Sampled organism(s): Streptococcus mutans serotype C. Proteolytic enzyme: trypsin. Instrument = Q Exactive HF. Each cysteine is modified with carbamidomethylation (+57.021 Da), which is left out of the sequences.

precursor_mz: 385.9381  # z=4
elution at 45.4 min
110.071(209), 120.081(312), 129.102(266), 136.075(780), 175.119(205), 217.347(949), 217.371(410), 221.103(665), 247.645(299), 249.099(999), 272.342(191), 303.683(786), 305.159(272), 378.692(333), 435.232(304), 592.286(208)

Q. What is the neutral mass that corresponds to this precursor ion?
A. It is 1539.723 Da, since (m/z − 1.00728) × 4 gives that value.

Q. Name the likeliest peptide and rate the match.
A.
1) QHYQDLFDRYR | secure

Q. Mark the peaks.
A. 175.119 -> y1; 247.645 -> y3²⁺; 305.159 -> y4²⁺; 378.692 -> y5²⁺; 435.232 -> y6²⁺; 592.286 -> y4-NH3; 249.099 -> b2-NH3; 110.071 -> H immonium; 120.081 -> F immonium; 136.075 -> Y immonium

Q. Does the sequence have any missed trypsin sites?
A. 1 found, after R9.

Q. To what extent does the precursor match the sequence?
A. The m/z calculates to 385.9377, so the error is +0.9 ppm.

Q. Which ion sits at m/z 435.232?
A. The ion y6²⁺ gives the peak at m/z 435.232; it corresponds to the last 6 residues (LFDRYR), charge 2+.